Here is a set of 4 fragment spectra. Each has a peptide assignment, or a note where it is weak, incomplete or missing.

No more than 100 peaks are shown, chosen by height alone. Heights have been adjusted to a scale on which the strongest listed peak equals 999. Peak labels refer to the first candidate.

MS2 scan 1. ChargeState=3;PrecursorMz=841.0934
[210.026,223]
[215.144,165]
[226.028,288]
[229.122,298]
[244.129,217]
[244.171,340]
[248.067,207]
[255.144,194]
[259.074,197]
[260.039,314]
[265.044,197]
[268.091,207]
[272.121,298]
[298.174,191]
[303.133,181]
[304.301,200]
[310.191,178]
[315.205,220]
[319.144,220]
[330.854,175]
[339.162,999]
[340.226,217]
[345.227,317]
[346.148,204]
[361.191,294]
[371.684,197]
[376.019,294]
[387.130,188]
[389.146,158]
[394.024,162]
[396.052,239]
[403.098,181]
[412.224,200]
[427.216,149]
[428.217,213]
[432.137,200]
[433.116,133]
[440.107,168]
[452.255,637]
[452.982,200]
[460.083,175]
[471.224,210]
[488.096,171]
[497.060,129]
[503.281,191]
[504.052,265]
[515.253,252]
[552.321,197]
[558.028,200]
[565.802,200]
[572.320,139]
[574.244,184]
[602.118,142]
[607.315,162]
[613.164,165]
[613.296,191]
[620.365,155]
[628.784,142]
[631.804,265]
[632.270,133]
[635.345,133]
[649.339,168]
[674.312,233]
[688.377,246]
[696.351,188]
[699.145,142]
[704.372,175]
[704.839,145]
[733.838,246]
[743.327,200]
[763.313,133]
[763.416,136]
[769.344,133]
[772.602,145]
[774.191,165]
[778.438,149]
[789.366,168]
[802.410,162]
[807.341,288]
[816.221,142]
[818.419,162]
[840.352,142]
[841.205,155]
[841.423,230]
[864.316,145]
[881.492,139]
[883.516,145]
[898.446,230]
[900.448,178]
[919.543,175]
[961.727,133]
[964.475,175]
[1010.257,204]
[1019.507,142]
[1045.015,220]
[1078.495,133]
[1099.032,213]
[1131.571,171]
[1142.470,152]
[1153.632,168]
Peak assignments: 345.227 -> y3, 428.217 -> b4, 789.366 -> b7, 1019.507 -> y9
Proposed peptides:
* IGEQPTYGISNTLQNEVGFQLGR (confidence 0.60)

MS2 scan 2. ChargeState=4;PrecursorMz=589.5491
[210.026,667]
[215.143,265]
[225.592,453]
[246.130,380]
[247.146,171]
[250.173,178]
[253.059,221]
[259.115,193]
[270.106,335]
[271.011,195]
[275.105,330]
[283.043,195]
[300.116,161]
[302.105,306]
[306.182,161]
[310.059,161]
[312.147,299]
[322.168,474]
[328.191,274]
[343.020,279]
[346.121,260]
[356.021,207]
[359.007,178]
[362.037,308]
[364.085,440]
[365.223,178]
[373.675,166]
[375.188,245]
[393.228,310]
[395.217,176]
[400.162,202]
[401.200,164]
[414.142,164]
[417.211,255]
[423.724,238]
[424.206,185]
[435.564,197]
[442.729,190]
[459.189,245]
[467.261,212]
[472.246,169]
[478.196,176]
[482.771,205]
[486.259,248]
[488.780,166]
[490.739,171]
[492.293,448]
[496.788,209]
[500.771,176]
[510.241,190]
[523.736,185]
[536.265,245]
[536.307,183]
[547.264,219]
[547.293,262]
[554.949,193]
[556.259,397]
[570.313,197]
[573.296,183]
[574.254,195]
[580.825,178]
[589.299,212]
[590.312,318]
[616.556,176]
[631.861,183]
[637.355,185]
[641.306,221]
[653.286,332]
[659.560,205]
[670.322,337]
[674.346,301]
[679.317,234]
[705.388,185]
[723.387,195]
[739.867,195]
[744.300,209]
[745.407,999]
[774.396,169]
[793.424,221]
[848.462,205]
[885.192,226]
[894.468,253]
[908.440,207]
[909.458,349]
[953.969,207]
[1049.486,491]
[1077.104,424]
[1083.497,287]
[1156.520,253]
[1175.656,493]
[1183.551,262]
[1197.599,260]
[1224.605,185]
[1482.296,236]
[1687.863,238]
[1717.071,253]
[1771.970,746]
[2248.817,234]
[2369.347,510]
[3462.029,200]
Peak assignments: 745.407 -> y7, 423.724 -> y8²⁺, 641.306 -> b11²⁺, 472.246 -> y9-H2O²⁺, 401.200 -> b7-H2O²⁺, 306.182 -> a3
Proposed peptides:
* AVYDKQNDTFVIDTPDLTATK (confidence 0.60)

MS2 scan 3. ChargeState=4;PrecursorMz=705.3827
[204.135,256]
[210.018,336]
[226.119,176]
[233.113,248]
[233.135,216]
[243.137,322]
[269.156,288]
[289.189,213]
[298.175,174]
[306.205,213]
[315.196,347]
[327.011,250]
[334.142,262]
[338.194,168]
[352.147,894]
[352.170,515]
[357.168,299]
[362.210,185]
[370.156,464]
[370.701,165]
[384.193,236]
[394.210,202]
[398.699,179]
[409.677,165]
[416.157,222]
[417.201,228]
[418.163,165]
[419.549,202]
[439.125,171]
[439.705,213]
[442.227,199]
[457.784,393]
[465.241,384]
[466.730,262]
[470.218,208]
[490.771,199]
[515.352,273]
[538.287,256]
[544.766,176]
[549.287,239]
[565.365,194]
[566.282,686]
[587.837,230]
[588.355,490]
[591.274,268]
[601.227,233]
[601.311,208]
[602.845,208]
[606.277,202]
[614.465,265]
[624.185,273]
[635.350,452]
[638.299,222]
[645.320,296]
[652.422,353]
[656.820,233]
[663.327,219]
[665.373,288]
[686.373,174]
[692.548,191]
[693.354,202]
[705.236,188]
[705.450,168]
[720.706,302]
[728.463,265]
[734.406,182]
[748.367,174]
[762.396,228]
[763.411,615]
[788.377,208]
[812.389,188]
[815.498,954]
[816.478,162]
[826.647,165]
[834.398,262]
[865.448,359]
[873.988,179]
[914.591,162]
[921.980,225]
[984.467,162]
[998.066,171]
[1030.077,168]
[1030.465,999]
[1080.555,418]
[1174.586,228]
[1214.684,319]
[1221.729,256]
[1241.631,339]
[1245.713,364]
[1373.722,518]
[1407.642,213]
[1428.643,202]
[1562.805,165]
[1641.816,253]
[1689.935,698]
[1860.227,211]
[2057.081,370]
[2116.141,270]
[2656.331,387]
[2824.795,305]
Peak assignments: 815.498 -> y8, 352.147 -> b3, 1689.935 -> y16, 566.282 -> b5, 457.784 -> y9²⁺, 465.241 -> b4, 2057.081 -> y21, 1245.713 -> y12, 865.448 -> y17-NH3²⁺, 645.320 -> b6-H2O, 515.352 -> y5, 728.463 -> y7, 334.142 -> b3-H2O, 538.287 -> a5, 587.837 -> y11²⁺, 762.396 -> b7, 663.327 -> b6, 289.189 -> y3, 734.406 -> a7, 873.988 -> y17²⁺, 298.175 -> internal-TPV
Proposed peptides:
* TSYITPVPGGVGPM[Oxidation]TVAM[Oxidation]LVSNVLLAAK (confidence 0.85)
* TSYITPVP[Oxidation]GGVGPMTVAM[Oxidation]LVSNVLLAAK (confidence 0.10)
These differ only in where the modification sits.
Mods: oxidation on M14 and oxidation on M18 | Cleavages seen: 14 of 27

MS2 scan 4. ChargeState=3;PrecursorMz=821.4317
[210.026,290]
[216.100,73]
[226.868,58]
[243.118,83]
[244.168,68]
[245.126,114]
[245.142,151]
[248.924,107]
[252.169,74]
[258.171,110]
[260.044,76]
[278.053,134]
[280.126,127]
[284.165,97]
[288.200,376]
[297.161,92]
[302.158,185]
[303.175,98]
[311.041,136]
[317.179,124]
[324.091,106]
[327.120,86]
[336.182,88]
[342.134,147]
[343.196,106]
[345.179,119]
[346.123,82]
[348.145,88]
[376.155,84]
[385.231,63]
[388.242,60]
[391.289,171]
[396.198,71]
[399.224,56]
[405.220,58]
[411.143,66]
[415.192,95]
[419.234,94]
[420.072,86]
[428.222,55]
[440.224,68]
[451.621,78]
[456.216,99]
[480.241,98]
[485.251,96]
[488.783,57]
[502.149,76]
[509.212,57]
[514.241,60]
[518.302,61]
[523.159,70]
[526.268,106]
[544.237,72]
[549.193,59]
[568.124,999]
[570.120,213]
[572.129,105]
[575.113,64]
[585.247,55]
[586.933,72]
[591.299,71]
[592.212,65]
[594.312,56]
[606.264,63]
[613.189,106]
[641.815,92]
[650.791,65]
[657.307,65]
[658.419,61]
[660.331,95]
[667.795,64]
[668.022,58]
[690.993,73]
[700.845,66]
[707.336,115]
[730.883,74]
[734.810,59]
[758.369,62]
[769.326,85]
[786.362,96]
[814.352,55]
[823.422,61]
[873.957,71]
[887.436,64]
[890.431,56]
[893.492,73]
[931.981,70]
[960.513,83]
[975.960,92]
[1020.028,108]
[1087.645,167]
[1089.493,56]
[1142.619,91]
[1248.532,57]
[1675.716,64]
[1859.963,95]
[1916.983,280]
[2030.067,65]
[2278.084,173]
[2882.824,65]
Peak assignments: 288.200 -> y2, 1916.983 -> y17, 1087.645 -> y9, 1859.963 -> y16, 2030.067 -> y18
Proposed peptides:
* TSIMLGLGETDEQITQTLKDLR (confidence 0.90)
Mods: none | Cleavages seen: 5 of 21

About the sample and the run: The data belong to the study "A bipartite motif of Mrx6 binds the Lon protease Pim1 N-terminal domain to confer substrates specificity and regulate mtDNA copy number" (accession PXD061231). The sample derives from Saccharomyces cerevisiae. Cleaved with trypsin. The experiment used impact II as its mass spectrometer. The peak lists were processed by MaxQuant, which moves fragments of known charge to their 1+ m/z.